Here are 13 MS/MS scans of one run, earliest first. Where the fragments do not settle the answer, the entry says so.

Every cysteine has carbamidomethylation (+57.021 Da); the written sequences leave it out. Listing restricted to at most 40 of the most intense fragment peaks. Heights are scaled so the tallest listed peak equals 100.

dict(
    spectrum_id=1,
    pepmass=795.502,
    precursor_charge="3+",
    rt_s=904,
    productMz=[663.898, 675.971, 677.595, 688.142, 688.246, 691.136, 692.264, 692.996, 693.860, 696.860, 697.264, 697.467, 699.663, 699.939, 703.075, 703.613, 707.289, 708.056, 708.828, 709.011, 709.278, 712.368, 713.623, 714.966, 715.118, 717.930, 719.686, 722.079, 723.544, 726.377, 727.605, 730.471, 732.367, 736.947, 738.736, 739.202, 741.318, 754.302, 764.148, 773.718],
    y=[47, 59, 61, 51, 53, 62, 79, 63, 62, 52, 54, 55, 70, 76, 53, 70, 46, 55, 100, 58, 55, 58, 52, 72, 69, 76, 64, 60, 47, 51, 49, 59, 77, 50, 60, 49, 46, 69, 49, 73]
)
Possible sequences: no reliable match

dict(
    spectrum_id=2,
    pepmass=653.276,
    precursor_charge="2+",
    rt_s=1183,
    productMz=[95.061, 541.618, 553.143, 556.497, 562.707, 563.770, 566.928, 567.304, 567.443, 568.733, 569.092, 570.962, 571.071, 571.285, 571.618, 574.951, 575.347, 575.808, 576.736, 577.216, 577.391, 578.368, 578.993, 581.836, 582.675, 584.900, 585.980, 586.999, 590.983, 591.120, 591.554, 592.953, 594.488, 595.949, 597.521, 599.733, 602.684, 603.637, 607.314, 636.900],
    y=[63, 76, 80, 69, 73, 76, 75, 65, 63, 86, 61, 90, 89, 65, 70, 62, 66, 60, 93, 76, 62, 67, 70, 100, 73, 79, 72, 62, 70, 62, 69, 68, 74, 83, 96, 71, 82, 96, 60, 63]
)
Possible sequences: no confident match

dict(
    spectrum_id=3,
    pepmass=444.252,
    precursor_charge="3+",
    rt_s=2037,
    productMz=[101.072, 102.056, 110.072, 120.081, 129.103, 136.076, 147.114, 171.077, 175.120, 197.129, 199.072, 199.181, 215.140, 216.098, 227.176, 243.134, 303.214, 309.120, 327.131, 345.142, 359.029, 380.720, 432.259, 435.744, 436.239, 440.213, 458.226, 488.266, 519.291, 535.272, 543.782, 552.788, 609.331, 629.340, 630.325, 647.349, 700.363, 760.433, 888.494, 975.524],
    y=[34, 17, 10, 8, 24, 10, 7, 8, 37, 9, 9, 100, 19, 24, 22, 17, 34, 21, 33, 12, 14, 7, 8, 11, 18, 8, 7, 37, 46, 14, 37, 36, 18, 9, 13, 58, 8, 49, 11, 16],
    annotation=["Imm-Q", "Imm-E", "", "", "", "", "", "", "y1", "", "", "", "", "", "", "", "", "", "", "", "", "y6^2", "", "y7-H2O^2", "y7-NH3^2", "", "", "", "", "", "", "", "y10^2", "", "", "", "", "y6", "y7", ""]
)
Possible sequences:
1. LSELQEKEKAR, moderate, 75%
2. LIPWM[Oxidation]QSRKR, very low, 5%
More than one peptide fits the precursor and some of the fragments.

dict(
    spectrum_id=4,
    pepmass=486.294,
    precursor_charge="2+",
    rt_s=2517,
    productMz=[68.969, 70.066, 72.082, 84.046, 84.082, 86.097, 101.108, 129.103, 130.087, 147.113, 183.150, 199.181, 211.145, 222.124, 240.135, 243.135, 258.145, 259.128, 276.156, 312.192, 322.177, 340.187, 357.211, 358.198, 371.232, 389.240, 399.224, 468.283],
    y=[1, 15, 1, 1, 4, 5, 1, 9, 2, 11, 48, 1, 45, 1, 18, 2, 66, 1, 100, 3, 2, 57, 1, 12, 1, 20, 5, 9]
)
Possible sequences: no reliable match

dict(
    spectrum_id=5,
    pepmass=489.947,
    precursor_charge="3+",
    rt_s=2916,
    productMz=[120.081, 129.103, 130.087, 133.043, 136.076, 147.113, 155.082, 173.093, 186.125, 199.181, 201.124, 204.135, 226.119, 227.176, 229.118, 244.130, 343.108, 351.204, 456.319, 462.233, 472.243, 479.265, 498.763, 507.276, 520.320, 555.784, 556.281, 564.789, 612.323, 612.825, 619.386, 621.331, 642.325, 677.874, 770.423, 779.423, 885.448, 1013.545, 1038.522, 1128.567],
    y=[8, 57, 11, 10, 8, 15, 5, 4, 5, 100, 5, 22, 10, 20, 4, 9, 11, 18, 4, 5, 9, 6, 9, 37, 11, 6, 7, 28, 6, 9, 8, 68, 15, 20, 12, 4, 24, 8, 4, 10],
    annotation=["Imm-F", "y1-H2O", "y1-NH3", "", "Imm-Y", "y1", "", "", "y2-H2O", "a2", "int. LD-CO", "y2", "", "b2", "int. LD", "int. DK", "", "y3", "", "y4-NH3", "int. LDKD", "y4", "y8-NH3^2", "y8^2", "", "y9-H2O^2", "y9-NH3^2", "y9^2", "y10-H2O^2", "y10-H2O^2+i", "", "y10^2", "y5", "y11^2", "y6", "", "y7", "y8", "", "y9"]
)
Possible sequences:
1. LILDKDKYQFGK, very high, 99%

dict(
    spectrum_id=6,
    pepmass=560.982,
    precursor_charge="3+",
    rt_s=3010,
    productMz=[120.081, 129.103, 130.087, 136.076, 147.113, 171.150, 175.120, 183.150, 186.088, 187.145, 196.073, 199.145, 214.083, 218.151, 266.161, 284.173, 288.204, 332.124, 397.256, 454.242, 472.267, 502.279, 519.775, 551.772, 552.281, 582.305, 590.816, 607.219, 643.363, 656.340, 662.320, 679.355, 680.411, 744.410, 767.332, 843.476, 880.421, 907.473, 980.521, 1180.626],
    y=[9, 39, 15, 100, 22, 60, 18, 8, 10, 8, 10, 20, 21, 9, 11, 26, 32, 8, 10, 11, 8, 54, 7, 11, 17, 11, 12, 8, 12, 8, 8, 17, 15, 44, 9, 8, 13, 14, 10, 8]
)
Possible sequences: unknown

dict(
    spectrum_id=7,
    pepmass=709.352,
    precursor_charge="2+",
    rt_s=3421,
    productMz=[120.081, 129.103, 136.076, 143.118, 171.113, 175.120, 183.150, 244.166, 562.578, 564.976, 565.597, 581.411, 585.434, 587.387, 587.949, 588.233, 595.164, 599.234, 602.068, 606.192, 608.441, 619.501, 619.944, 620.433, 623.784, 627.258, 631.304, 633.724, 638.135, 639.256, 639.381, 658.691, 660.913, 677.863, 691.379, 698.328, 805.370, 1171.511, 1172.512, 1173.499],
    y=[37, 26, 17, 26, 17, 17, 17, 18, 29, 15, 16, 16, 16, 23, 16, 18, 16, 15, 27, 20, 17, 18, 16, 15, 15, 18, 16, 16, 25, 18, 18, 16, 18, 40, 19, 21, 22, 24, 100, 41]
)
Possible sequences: no confident match

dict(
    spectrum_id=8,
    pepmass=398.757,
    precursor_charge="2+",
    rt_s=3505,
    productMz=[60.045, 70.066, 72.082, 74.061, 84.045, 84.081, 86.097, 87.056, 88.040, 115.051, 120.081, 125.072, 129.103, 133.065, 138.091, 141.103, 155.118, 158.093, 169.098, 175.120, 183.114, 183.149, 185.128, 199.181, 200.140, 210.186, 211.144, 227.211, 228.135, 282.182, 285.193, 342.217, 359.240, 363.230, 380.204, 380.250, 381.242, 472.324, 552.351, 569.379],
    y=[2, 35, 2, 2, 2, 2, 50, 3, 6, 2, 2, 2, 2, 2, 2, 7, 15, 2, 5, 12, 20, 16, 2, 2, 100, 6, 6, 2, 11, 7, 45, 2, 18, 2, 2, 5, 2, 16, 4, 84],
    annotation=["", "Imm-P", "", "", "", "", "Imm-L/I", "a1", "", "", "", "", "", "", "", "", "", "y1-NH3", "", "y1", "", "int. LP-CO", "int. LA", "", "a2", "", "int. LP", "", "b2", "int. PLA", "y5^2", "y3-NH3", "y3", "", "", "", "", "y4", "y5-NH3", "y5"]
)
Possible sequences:
1. NLPLALR, low, 55%

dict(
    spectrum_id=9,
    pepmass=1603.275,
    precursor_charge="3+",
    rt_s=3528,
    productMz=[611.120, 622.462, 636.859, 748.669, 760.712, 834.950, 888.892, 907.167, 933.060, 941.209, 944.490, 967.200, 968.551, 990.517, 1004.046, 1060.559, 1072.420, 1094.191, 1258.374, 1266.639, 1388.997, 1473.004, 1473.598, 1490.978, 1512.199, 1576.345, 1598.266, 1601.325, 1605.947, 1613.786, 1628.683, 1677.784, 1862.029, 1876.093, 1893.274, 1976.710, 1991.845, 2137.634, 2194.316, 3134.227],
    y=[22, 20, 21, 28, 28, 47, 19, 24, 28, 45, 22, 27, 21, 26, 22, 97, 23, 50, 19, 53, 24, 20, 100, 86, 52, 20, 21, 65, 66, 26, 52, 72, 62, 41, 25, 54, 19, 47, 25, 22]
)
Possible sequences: not identified

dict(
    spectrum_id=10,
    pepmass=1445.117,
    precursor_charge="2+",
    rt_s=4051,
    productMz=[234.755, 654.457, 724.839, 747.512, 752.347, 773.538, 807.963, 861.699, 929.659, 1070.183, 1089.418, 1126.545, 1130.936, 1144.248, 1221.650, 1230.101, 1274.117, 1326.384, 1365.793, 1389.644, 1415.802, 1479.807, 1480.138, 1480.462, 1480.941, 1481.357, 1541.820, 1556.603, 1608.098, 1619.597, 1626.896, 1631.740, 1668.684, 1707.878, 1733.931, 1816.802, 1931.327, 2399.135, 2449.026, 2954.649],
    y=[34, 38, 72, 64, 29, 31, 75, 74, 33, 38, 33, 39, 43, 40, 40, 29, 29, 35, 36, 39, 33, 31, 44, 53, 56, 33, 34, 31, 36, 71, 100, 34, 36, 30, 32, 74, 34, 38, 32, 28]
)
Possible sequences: no confident match

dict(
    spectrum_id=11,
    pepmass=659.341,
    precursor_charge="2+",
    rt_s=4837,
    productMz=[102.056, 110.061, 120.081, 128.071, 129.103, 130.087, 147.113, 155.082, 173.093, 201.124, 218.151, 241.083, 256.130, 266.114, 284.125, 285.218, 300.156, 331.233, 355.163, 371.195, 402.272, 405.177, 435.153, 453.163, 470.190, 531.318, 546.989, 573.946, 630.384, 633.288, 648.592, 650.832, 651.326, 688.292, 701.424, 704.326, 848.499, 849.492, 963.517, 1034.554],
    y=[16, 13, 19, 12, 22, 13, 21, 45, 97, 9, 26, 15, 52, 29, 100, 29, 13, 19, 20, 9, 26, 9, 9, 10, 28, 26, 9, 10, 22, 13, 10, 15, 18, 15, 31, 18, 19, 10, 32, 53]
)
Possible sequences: no reliable match

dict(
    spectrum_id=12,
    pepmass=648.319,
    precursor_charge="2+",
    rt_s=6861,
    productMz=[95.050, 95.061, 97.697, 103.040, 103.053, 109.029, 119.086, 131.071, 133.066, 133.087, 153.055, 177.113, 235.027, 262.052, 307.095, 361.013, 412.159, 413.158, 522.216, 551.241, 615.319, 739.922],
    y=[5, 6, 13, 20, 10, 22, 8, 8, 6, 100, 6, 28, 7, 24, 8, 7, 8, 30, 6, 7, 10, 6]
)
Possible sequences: unidentified

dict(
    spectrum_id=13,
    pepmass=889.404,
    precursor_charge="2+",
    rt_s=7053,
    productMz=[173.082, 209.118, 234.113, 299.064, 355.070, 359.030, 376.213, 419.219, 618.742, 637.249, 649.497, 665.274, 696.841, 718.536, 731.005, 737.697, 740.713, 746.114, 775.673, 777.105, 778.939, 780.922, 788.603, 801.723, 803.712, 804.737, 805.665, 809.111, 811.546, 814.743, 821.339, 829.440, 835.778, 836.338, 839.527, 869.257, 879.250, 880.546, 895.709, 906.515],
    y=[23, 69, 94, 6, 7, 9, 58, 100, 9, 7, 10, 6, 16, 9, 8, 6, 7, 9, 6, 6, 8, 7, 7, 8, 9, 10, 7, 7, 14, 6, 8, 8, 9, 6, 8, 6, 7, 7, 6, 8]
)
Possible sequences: unassigned

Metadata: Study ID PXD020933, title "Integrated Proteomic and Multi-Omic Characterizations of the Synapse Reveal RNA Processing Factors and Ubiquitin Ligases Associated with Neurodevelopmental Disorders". Organisms in this study: Homo sapiens and Mus musculus. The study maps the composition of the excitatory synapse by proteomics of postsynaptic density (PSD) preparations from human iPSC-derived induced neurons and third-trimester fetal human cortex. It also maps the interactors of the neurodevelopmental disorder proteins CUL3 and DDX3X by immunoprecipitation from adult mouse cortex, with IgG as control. Recorded for this sample: material: cortex; genotype: wild type; treatment: immunoprecipitation with anti-CUL3; time: adult; extract: immunoprecipitate. Enzymatic digestion was performed using trypsin. Spectra were acquired by HCD fragmentation; the instrument was Q Exactive.